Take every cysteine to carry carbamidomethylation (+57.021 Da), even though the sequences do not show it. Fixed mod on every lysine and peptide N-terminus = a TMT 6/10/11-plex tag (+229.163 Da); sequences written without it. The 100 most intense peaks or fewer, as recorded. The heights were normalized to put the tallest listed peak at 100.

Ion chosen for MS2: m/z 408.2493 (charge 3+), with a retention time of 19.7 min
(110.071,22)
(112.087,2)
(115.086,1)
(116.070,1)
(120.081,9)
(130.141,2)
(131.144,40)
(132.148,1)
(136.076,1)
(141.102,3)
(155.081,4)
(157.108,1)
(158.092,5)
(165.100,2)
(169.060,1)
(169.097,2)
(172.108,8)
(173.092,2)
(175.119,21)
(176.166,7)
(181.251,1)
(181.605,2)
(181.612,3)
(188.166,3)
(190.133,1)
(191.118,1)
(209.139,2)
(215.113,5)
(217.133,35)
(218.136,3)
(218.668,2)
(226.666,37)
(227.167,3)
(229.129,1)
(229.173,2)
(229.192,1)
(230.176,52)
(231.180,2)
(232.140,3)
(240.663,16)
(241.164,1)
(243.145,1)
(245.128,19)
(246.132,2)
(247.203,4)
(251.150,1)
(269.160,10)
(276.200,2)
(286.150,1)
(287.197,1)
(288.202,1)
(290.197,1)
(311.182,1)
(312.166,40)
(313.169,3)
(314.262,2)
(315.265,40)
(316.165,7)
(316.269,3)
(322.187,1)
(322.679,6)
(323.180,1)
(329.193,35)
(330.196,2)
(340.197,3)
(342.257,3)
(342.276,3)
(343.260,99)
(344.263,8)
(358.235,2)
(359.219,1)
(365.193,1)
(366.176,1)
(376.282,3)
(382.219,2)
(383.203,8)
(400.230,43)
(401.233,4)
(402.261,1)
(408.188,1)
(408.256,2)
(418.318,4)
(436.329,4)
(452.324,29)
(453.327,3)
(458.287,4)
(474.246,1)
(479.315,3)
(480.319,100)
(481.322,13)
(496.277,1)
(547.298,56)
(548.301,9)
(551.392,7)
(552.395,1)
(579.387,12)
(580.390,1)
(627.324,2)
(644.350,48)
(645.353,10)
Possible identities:
#1 IHVPFAPGR (prob. 0.99)
Modified residues: only the fixed ones; Monoisotopic mass: 1221.7185 Da; Precursor mass error: +6.2 ppm; Explained intensity: 49%; Cleavages seen: 7 of 8; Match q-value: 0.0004; Protein match: Catalase-peroxidase 1 (katG1, Q7A978); Neutral mass: 1221.726 Da; Termini: one end was not made by the enzyme; Order taken from the database: I1-H2
Labelled peaks: 175.119: y1, 232.140: y2, 329.193: y3, 165.100: y3^2+, 400.230: y4, 547.298: y5, 644.350: y6, 322.679: y6^2+, 240.663: b2^2+, 579.387: b3, 290.197: b3^2+, 157.108: y1-H2O, 158.092: y1-NH3, 215.113: y2-NH3, 311.182: y3-H2O, 312.166: y3-NH3, 382.219: y4-H2O, 383.203: y4-NH3, 627.324: y6-NH3, 141.102: int AP-CO, 155.081: int PG, 169.097: int AP, 217.133: int PF-CO, 245.128: int PF, 316.165: int PFA, 110.071: imm. H, 112.087: imm. R-NH3, 120.081: imm. F, 130.141: reporter ion, 131.144: reporter ion, 132.148: reporter ion M+1, 218.136: int PF-CO M+1, 241.164: b2^2+ M+1, 246.132: int PF M+1, 313.169: y3-NH3 M+1, 323.180: y6^2+ M+1, 330.196: y3 M+1, 401.233: y4 M+1, 548.301: y5 M+1, 580.390: b3 M+1, 645.353: y6 M+1

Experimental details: Sample origin: Escherichia coli. Conditions of this sample: strain: DH5-alpha; material: cell lysate digest; medium: LB broth. Proteolysis was carried out with trypsin. Spectra from Orbitrap Fusion, fragmentation method HCD.